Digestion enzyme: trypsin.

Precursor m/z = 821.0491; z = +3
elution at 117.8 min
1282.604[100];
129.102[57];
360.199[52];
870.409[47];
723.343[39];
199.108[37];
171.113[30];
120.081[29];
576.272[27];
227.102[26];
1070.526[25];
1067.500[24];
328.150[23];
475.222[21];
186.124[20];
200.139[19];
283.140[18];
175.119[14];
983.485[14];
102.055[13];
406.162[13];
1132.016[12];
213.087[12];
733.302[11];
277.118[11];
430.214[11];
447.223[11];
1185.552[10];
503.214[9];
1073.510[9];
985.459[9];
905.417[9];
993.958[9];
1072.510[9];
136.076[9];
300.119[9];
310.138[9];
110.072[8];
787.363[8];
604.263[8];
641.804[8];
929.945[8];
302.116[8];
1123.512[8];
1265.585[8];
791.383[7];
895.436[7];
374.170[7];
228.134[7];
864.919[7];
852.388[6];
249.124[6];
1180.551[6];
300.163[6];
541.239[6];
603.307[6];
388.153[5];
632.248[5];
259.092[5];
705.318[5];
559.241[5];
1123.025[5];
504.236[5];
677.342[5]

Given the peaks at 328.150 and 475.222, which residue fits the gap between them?
A difference of 147.072 is observed; it matches phenylalanine (F), residue mass 147.068.

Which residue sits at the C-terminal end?
R = arginine.

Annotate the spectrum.
imm E (102.055); imm F (120.081); a2 (171.113); y1 (175.119); int(GK) (186.124); b2 (199.108); int(PD) (213.087); int(PE) (227.102); int(FT) (249.124); int(EE) (259.092); int(EF) (277.118); int(PDS) (300.119); b3-H2O (310.138); b3 (328.150); y3 (360.199); int(PEF) (374.170); int(EFE-H2O) (388.153); int(EFE) (406.162); a4 (447.223); b4 (475.222); int(PEFE) (503.214); y5-NH3 (559.241); y5 (576.272); b5 (604.263); y11++ (641.804); y6 (723.343); b6 (733.302); b14-H2O++ (787.363); y14++ (791.383); y15++ (864.919); y7 (870.409); y8 (983.485); b17++ (993.958); y18++ (1067.500); y9 (1070.526); y19-NH3++ (1123.512); y19++ (1132.016); y20++ (1180.551); y10 (1185.552); y11-NH3 (1265.585); y11 (1282.604)

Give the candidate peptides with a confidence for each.
1. TPEFEEFNGKPDSLFFTDGQR (confidence 99%)